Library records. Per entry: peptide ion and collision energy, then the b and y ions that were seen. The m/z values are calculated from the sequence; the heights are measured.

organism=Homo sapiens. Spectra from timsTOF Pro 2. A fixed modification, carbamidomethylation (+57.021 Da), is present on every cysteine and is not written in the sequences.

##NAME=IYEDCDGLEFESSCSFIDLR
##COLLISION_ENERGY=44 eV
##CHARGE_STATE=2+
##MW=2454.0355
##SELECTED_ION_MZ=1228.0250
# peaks
1. 403.230 : 87 y3
2. 750.414 : 71 y6
3. 796.282 : 67 b6
4. 853.303 : 42 b7
5. 910.445 : 100 y7
6. 997.477 : 45 y8
7. 1095.430 : 72 b9
8. 1213.552 : 70 y10
9. 1371.541 : 13 b11
10. 1458.573 : 35 b12
$$$$

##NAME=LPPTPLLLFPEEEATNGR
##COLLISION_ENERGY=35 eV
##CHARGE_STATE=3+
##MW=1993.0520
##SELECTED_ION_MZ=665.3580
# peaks
1. 211.144 : 28 b2
2. 346.183 : 35 y3
3. 409.245 : 40 b4
4. 447.231 : 38 y4
5. 501.728 : 100 y9²⁺
6. 518.268 : 73 y5
7. 575.262 : 38 y10²⁺
8. 619.381 : 47 b6
9. 647.311 : 38 y6
10. 732.465 : 33 b7
11. 776.353 : 58 y7
12. 845.549 : 50 b8
13. 905.396 : 44 y8
14. 992.618 : 31 b9
15. 1002.449 : 22 y9
16. 1149.517 : 39 y10
17. 1585.822 : 8 y14
$$$$

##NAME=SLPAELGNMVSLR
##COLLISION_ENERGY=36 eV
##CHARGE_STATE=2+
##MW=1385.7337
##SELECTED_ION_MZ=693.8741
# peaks
1. 375.235 : 60 y3
2. 605.344 : 68 y5
3. 776.408 : 100 y7
4. 889.492 : 79 y8
5. 1018.535 : 92 y9
6. 1089.572 : 57 y10
7. 1186.625 : 40 y11
$$$$